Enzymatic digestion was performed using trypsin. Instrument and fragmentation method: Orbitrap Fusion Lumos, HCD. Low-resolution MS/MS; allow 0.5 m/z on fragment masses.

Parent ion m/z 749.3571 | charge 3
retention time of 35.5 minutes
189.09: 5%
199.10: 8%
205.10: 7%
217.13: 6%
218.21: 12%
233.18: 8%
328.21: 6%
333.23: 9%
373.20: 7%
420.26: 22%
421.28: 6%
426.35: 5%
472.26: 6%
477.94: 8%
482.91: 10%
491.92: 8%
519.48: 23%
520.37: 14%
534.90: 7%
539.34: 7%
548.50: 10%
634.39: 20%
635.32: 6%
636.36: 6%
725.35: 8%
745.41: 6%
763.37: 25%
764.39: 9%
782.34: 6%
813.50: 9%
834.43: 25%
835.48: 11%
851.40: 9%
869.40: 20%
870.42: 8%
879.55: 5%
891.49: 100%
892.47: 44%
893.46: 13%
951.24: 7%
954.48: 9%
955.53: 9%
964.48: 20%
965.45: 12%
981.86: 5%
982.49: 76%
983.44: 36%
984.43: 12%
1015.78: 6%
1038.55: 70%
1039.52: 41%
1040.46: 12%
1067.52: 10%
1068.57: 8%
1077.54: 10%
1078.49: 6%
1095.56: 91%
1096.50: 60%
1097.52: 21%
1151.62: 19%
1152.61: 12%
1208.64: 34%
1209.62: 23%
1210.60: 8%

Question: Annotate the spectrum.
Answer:
218.21 → y2
333.23 → y3
420.26 → y4
519.48 → y5
634.39 → y6
763.37 → y7
834.43 → y8
891.49 → y9
1038.55 → y10
1151.62 → y11
951.24 → y20 2+
1015.78 → y21 2+
217.13 → b2
725.35 → b8
782.34 → b9
869.40 → b10
982.49 → b11
491.92 → b11 2+
1095.56 → b12
548.50 → b12 2+
1208.64 → b13
745.41 → y7-H2O
199.10 → b2-H2O
328.21 → b3-H2O
851.40 → b10-H2O
964.48 → b11-H2O
482.91 → b11-H2O 2+
1077.54 → b12-H2O
539.34 → b12-H2O 2+
189.09 → a2
421.28 → y4 13C
635.32 → y6 13C
835.48 → y8 13C
870.42 → b10 13C
892.47 → y9 13C
965.45 → b11-H2O 13C
983.44 → b11 13C
1039.52 → y10 13C
1078.49 → b12-H2O 13C
1096.50 → b12 13C
1152.61 → y11 13C
1209.62 → b13 13C

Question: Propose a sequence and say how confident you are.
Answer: DTEGGAGHGSLIIFGAEDVSDAK - firm, 99%